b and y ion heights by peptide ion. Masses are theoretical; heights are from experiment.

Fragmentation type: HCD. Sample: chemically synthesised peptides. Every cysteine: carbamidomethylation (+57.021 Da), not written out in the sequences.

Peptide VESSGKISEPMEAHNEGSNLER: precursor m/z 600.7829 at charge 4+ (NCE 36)
175.119/480 [y1]
229.118/314 [b2]
528.247/323 [y9^2+]
675.342/372 [y6]
742.333/999 [y13^2+]
767.685/227 [y21^3+]
798.870/76 [b15^2+]
804.385/363 [y7]
850.371/271 [y15^2+]
906.913/94 [y16^2+]
918.428/788 [y8]
1055.486/354 [y9]
1126.524/148 [y10]
1255.566/117 [y11]

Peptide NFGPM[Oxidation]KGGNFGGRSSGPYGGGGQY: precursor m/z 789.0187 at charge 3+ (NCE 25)
182.081/535 [y1]
262.119/457 [b2]
310.140/184 [y2]
319.140/109 [b3]
367.161/81 [y3]
416.193/39 [b4]
424.183/64 [y4]
460.208/32 [b9^2+]
481.204/74 [y5]
533.742/50 [b10^2+]
538.226/226 [y6]
563.228/37 [b5]
668.814/131 [b13^2+]
712.330/82 [b14^2+]
723.823/39 [y15^2+]
755.846/233 [b15^2+]
784.357/545 [b16^2+]
798.342/126 [y8]
805.366/41 [b8]
832.884/59 [b17^2+]
855.363/91 [y9]
901.914/53 [y19^2+]
914.415/999 [b18^2+]
919.409/90 [b9]
942.926/588 [b19^2+]
971.437/514 [b20^2+]
999.947/515 [b21^2+]
1023.958/103 [y21^2+]
1028.458/642 [b22^2+]
1052.469/402 [y22^2+]
1092.487/651 [b23^2+]
1123.499/37 [b11]
1299.571/55 [y14]

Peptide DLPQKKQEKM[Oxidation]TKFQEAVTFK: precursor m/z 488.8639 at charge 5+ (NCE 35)
147.113/999 [y1]
229.118/300 [b2]
247.652/18 [y4^2+]
294.181/430 [y2]
395.229/534 [y3]
484.264/64 [b8^2+]
491.931/105 [y12^3+]
494.297/300 [y4]
534.945/54 [y13^3+]
540.292/41 [b13^3+]
548.311/30 [b9^2+]
549.303/200 [y9^2+]
565.334/210 [y5]
599.827/47 [y10^2+]
620.329/110 [y15^3+]
663.028/85 [y16^3+]
673.345/66 [y11^2+]
694.377/163 [y6]
822.436/43 [y7]
969.504/39 [y8]

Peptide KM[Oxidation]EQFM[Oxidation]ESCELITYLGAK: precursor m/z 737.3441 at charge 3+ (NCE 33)
147.113/215 [y1]
218.150/54 [y2]
275.171/473 [y3]
276.138/39 [b2]
340.657/32 [b5^2+]
388.255/370 [y4]
405.180/34 [b3]
414.175/46 [b6^2+]
478.696/89 [b7^2+]
522.212/43 [b8^2+]
533.239/199 [b4]
551.319/392 [y5]
652.366/999 [y6]
680.307/341 [b5]
765.451/839 [y7]
827.343/152 [b6]
878.535/419 [y8]
956.385/135 [b7]
1007.577/270 [y9]
1043.417/118 [b8]
1167.608/172 [y10]
1254.640/108 [y11]
1332.490/51 [b10]